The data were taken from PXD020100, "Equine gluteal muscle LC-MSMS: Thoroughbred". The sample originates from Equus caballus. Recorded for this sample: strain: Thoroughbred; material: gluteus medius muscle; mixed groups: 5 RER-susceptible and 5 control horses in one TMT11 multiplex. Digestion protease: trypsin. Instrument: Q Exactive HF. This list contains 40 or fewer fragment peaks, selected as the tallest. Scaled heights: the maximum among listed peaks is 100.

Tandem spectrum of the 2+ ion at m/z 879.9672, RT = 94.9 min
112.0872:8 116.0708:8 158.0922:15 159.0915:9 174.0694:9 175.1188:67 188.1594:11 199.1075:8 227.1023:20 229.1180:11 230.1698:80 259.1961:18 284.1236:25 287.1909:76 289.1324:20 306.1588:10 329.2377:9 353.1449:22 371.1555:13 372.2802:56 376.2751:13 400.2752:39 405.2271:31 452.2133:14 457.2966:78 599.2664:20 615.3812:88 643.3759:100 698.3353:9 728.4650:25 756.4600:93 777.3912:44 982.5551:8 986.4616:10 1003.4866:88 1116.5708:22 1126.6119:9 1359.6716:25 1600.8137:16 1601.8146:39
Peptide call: [TMT6plex]-GIGWLPEGSVEVMR (prob. 0.99)
Modifications: a TMT 6/10/11-plex tag on the N-terminus
Molecular formula: C76[13C]4H128N19[15N]O22S
Mass error: -7.9 ppm
Matched intensity: 88%
Bonds covered: 10 of 13
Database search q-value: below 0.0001
Source protein: Nebulin (NEB, F6U1P4)
Species: Equus caballus
Precursor neutral mass: 1757.920 Da
Assigned peaks: 112.09: imm(R-NH3) | 158.09: y1-NH3 | 159.09: imm(W) | 175.12: y1 | 199.11: int(PE-CO) | 227.10: int(PE) | 229.12: int(VE) | 230.17: intact tag | 259.20: a1 | 284.12: int(PEG) | 287.19: b1 | 289.13: y2-NH3 | 306.16: y2 | 371.16: int(PEGS) | 372.28: a2 | 400.28: b2 | 405.23: y3 | 457.30: b3 | 599.27: int(PEGSVE) | 615.38: a4 | 643.38: b4 | 728.47: a5 | 756.46: b5 | 777.39: y7 | 982.56: b7 | 986.46: y9-NH3 | 1003.49: y9 | 1116.57: y10 | 1126.61: b9 | 1359.67: y12